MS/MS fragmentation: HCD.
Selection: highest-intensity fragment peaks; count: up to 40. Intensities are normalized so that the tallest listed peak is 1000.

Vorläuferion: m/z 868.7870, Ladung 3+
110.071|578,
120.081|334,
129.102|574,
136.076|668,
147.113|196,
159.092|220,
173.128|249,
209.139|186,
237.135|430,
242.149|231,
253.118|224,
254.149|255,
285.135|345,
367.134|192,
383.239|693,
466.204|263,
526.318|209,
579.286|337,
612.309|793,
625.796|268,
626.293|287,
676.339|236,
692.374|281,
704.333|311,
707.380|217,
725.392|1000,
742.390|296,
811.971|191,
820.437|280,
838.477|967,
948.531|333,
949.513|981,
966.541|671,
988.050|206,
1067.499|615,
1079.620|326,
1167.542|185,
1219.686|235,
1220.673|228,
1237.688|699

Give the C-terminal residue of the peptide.
The residue is lysine (K).

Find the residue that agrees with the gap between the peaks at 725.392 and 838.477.
The step is 113.085; leucine or isoleucine (L/I) has residue mass 113.084 and matches it.

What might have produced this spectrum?
KLFHTN(+0.98)FYDTVGTIQLINDHVK, very strong, 99%

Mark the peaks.
immonium H at 110.071, immonium F at 120.081, y1-H2O+ at 129.102, immonium Y at 136.076, y1+ at 147.113, int. HV-CO at 209.139, int. HV at 237.135, int. IQ at 242.149, int. FH at 285.135, int. NDH at 367.134, y3+ at 383.239, int. NDHV at 466.204, b4+ at 526.318, y5+ at 612.309, b10-H2O++ at 625.796, b10-NH3++ at 626.293, b12-NH3++ at 704.333, y6-H2O+ at 707.380, y6+ at 725.392, b6+ at 742.390, y7+ at 838.477, y8-H2O+ at 948.531, y8-NH3+ at 949.513, y8+ at 966.541, y9+ at 1079.620, b9+ at 1167.542, y11-H2O+ at 1219.686, y11-NH3+ at 1220.673, y11+ at 1237.688

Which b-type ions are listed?
b4, b6 and b9.

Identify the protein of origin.
Kallistatin (SERPINA4, P29622), residues 166 to 187.

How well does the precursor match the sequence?
Theoretical m/z = 868.7867, thus error = +0.3 ppm.